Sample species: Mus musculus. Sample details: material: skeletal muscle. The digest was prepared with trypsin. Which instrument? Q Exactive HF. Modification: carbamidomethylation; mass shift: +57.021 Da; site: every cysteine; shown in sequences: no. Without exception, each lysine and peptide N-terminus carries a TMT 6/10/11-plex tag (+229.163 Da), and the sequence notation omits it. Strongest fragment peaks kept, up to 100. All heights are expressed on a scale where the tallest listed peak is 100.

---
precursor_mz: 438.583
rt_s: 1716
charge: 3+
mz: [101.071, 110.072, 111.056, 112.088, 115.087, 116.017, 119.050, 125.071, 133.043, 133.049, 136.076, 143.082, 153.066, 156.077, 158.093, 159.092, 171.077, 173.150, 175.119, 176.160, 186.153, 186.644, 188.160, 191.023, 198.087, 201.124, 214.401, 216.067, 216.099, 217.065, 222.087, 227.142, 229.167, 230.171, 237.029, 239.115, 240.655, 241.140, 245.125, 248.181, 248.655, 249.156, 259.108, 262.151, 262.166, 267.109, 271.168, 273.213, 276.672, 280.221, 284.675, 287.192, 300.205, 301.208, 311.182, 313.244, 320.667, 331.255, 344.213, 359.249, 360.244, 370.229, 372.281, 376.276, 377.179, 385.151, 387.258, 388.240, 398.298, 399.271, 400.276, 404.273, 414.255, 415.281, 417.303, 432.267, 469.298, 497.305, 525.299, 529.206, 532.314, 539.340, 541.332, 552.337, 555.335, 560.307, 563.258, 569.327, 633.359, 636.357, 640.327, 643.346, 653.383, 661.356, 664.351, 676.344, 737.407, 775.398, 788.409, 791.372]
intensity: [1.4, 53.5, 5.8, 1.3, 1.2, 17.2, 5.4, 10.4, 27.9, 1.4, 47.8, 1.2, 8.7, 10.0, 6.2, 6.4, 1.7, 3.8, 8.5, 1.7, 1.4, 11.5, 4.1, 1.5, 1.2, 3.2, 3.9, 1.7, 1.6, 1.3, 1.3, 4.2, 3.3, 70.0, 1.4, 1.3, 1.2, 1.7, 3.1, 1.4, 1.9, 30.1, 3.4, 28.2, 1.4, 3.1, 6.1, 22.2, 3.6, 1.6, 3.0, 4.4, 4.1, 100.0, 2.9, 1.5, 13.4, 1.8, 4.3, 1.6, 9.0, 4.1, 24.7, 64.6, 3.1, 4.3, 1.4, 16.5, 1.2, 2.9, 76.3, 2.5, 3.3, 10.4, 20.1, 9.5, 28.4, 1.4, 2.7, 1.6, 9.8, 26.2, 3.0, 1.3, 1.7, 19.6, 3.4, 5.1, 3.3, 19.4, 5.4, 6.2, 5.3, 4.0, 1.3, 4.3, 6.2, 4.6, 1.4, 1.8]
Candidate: AVCTNYK, very high
Calculated monoisotopic mass: 1312.7215 Da; Backbone bonds with an ion: 6 of 6; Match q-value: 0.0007; From protein: Titin (Ttn, A2ASS6); Residues: 34235-34241; Organism: Mus musculus; Order not shown by the fragments: none
Matched peaks:
ion	m/z
immonium C(cam)	133.043
immonium Y	136.076
internal TN-H2O	198.087
internal TN	216.099
intact tag	230.171
a1	273.213
b1	301.208
y1-NH3	359.249
a2	372.281
y1	376.276
b2	400.276
a3	532.314
y2	539.340
b3	560.307
a4	633.359
y3-NH3	636.357
b4-H2O	643.346
y3	653.383
b4	661.356
y4-NH3	737.407
b5	775.398
Probably mixed in: GTHDLWDSR (3+, m/z 439.23): y1 175.119, y2 262.151, y3 377.179, b2 388.240, b3 525.299, y4 563.258, b4 640.327, y5 676.344, y6 791.372